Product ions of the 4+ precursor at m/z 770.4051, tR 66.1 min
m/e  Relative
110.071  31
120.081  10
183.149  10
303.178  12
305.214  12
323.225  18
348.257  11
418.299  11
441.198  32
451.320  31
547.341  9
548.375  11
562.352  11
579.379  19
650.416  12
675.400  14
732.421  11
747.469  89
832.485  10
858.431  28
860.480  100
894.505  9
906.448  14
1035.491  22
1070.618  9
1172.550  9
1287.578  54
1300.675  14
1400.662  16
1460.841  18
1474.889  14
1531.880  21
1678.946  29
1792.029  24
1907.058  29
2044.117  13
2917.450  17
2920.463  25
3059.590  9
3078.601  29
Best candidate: [TMTpro]-AEGGTGEEHDLFAGLK[TMTpro]PLEQESR
Confidence: fairly confident
Not ruled out: none in contention
PTMs: a TMTpro tag on the N-terminus and a TMTpro tag on K16
Formula: C121[13C]14H214N32[15N]4O45
Precursor error: -0.1 ppm
Intensity explained: 43%
Bond coverage: 8 of 22
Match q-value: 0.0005
Species: Rattus norvegicus
Fragment matches:
b10+ 1287.578
immonium H 110.071
y12+ 1678.946
y14+ 1907.058
precursor+ 3078.601
y7+ 858.431
y13+ 1792.029
b8+ 1035.491
y11+ 1531.880
y10+ 1460.841
b11+ 1400.662
b7+ 906.448
y15+ 2044.117
intact tag 305.214
a1+ 348.257
immonium F 120.081
b9+ 1172.550

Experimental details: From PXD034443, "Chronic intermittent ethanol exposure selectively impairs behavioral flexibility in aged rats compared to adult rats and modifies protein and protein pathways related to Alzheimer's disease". The sample comes from Rattus norvegicus. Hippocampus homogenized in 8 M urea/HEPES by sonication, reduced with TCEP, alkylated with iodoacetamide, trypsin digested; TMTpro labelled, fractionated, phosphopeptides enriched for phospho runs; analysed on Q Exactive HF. Digestion protease: trypsin. MS instrument: Q Exactive HF.